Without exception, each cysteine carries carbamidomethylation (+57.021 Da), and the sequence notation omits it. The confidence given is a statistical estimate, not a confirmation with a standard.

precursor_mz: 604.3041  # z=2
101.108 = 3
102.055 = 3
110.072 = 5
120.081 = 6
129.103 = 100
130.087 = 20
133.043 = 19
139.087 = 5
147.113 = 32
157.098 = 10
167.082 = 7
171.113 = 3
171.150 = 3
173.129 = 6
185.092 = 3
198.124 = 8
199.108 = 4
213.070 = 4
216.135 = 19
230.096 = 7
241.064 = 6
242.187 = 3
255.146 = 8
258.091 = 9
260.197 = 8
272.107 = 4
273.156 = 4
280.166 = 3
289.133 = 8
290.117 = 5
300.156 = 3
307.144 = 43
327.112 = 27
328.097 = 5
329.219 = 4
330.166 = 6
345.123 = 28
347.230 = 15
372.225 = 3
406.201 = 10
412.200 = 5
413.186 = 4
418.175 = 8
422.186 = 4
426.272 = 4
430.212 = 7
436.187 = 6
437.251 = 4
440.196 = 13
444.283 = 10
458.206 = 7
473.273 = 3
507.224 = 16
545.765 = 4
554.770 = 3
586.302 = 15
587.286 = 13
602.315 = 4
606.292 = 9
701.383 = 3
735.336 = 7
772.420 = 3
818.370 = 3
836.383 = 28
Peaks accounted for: 147.113 y1+, 307.144 y2+, 436.187 y3+, 507.224 y4+, 606.292 y5+, 735.336 y6+, 836.383 y7+, 554.770 y10++, 157.098 b2+, 372.225 b4+, 473.273 b5+, 602.315 b6+, 701.383 b7+, 772.420 b8+, 130.087 y1-NH3+, 289.133 y2-H2O+, 290.117 y2-NH3+, 418.175 y3-H2O+, 818.370 y7-H2O+, 545.765 y10-H2O++, 139.087 b2-H2O+, 129.103 a2+, 216.135 a3+, 171.113 int(VA), 255.146 int(GSK-H2O), 273.156 int(GSK), 300.156 int(EVA), 330.166 int(TEV), 101.108 Imm-K, 102.055 Imm-E, 133.043 Imm-C(cam)
Sequence: VGSKTEVAECK (prob. 99%)
Mods: only the fixed ones
Chemical formula: C49H86N14O19S
Precursor mass error: +1.8 ppm
Share of listed intensity explained: 60%
Bonds covered: 9 of 10
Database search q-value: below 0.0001
Protein's organism: Mus musculus
Precursor neutral mass: 1206.594 Da
Order not shown by the fragments: S3-K4

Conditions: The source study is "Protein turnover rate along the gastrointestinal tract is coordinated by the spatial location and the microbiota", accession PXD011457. The sample comes from Mus musculus. Recorded for this sample: fraction: SAX fraction pH 11. Proteins were cut into peptides with trypsin. Precursor fragmentation: HCD.